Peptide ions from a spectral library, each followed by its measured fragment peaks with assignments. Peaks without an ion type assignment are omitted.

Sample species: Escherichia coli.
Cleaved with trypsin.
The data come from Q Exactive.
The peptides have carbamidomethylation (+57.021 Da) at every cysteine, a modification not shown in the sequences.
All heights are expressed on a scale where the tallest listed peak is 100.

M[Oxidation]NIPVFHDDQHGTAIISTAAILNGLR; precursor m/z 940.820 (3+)
110.072: 38 <immonium H>
158.092: 6 <y1-NH3>
169.134: 12 <PV-CO internal>
175.119: 29 <y1>
197.129: 12 <PV internal>
198.087: 30 <b2-CH4SO>
234.091: 7 <a2>
245.059: 13 <b2-NH3>
253.093: 7 <HD internal>
262.086: 100 <b2>
285.135: 7 <FH internal>
311.171: 32 <b3-CH4SO>
331.162: 7 <STAA internal>
345.224: 8 <y3>
347.175: 21 <a3>
368.121: 7 <HDD internal>
375.170: 84 <b3>
459.268: 8 <y4>
496.178: 6 <HDDQ internal>
572.351: 9 <y5>
685.435: 8 <y6>
711.311: 10 <PVFHDD internal>
756.472: 14 <y7>
781.344: 7 <b14-H2O++>
790.351: 14 <b14++>
827.510: 13 <y8>
846.894: 9 <b15++>
847.393: 11 <b15++ isotope>
903.434: 11 <b16++>
903.938: 16 <b16++ isotope>
928.556: 18 <y9>
1015.589: 52 <y10>
1085.475: 6 <b9>
1125.582: 9 <y21++>
1128.672: 39 <y11>
1214.638: 7 <y23-H2O++>
1223.646: 55 <y23++>
1241.757: 16 <y12>
1312.796: 10 <y13>
1313.797: 10 <y13 isotope>
1413.840: 10 <y14>
1470.864: 12 <y15>
1471.868: 16 <y15 isotope>
1607.924: 8 <y16>
Reliability: 0.99